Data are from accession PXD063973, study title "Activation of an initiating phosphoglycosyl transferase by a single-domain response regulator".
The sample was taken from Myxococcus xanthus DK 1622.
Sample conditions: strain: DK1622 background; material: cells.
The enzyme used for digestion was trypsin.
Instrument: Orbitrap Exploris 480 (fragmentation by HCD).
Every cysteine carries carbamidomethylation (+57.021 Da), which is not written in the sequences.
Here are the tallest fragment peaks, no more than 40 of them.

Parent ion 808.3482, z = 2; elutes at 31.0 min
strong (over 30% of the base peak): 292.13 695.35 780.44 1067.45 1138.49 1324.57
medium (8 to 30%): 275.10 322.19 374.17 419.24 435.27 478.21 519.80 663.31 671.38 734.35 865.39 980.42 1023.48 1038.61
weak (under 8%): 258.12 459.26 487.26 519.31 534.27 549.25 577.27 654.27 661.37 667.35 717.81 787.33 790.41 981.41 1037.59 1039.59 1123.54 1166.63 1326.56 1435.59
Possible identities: {"YQWASDMAEDLMR": 0.99}
Mods: none; Elemental formula: C69H102N18O23S2; Monoisotopic mass: 1614.6807 Da; Matched intensity: 65%; Protein match: Serine/threonine protein kinase (MXAN_4700, Q1D3A7); Observed mass: 1614.682 Da; Residues the ladder does not order: Y1-Q2, L11-R13
Interpreted peaks:
258.12,int. WA
275.10,b2-NH3+
292.13,b2+
419.24,y3+
478.21,b3+
534.27,y4+
549.25,b4+
654.27,y11-NH3++
663.31,y5+
717.81,y12-H2O++
734.35,y6+
865.39,y7+
980.42,y8+
1067.45,y9+
1138.49,y10+
1324.57,y11+
1435.59,y12-NH3+